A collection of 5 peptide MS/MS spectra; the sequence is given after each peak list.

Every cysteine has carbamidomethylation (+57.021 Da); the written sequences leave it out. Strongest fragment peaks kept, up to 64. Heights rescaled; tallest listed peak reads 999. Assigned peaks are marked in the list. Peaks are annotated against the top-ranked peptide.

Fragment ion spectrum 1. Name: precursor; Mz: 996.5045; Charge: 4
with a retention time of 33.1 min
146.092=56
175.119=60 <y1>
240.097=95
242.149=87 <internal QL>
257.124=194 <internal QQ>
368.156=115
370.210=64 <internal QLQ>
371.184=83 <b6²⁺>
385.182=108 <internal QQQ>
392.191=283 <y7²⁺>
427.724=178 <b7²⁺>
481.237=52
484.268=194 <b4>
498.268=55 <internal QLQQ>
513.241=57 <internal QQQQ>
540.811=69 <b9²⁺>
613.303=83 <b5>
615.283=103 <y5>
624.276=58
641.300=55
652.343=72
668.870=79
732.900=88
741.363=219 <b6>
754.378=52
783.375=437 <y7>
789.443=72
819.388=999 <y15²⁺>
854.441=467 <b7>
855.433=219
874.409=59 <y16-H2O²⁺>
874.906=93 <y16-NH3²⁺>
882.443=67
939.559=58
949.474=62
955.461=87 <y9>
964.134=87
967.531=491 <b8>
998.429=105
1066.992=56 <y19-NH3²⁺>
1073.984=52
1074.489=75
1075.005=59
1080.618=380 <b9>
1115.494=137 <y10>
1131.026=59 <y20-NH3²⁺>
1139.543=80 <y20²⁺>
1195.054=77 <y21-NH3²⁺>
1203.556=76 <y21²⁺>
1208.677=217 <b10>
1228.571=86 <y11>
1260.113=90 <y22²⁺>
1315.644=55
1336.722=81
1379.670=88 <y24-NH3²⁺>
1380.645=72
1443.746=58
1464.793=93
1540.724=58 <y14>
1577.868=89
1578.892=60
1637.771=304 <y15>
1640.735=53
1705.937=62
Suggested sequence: RAQQEQLLLQKQLQQQQQQPPSQLCTAPASSHER
Conf.: 90%
Other contenders: none
Monoisotopic mass: 3982.0191 Da
Intensity explained: 74%
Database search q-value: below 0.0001
Protein's organism: Homo sapiens

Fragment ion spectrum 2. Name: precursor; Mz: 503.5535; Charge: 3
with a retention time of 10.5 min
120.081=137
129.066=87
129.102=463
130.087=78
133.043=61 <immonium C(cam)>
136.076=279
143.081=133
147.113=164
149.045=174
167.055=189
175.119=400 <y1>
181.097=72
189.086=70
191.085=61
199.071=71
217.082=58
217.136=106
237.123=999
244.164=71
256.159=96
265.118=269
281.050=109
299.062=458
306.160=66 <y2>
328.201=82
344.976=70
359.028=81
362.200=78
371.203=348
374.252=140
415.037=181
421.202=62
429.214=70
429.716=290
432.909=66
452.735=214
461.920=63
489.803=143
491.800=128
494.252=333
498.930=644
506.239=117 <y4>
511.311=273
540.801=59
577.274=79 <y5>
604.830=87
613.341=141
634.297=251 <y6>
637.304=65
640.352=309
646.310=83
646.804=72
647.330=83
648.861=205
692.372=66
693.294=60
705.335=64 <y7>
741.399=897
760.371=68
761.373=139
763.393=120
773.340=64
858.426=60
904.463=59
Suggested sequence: KEEECQAGAAEMR
Conf.: 90%
Other contenders: none
Monoisotopic mass: 1507.6395 Da
Intensity explained: 9%
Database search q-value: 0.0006
Protein's organism: Homo sapiens

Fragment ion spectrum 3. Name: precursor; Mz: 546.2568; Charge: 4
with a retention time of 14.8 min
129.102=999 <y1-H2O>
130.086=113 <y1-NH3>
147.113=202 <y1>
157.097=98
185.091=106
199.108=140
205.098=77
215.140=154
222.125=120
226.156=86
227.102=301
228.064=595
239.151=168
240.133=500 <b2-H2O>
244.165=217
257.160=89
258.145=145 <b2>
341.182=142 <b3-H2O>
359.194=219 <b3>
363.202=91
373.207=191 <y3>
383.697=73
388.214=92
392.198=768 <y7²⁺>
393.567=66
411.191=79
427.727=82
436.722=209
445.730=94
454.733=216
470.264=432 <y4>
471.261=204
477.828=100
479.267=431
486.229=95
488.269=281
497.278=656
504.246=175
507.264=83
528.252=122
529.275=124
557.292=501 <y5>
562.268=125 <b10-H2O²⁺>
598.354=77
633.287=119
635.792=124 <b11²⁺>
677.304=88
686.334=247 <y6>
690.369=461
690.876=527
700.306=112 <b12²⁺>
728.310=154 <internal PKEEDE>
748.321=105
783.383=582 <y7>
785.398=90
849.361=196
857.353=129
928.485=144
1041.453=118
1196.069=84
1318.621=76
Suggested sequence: EKTPSPKEEDEEPESPPEK
Conf.: 98%
Other contenders: none
Monoisotopic mass: 2180.9961 Da
Intensity explained: 42%
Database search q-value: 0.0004
Protein's organism: Homo sapiens

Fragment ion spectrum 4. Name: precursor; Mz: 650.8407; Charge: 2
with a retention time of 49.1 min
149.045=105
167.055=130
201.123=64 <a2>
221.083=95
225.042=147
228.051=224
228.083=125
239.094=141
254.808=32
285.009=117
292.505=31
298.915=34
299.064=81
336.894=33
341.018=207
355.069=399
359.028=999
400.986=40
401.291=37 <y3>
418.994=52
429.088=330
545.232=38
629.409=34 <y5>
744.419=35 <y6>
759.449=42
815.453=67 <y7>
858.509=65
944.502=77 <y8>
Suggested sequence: DLQEADLDLLR
Conf.: 90%
Other contenders: none
Monoisotopic mass: 1299.6670 Da
Intensity explained: 8%
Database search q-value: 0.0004
Protein's organism: Homo sapiens

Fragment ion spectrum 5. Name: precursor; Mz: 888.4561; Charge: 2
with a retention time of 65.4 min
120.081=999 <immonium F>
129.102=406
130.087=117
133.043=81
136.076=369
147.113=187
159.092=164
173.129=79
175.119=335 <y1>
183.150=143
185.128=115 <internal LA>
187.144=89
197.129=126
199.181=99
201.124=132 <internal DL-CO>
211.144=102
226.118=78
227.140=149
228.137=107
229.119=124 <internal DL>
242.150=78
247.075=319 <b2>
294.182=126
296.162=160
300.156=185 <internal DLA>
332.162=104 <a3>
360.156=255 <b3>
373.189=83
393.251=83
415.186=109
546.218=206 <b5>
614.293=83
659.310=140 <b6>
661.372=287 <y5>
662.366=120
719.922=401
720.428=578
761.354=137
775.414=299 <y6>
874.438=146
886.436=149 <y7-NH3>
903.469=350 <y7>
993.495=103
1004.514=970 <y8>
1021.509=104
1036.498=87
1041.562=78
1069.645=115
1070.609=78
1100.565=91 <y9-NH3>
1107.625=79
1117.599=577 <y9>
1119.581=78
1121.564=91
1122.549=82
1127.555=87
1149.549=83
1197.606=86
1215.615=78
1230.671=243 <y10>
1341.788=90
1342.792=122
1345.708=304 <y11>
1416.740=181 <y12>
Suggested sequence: MDLADLLTQNPELFR
Conf.: 99%
Other contenders: none
Monoisotopic mass: 1774.8924 Da
Intensity explained: 52%
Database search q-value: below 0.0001
Protein's organism: Homo sapiens

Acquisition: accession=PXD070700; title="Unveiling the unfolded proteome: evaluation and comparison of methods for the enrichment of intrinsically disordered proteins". Derived from Homo sapiens. The proteins were cleaved with trypsin. Spectra from Orbitrap Exploris 240, fragmentation method HCD.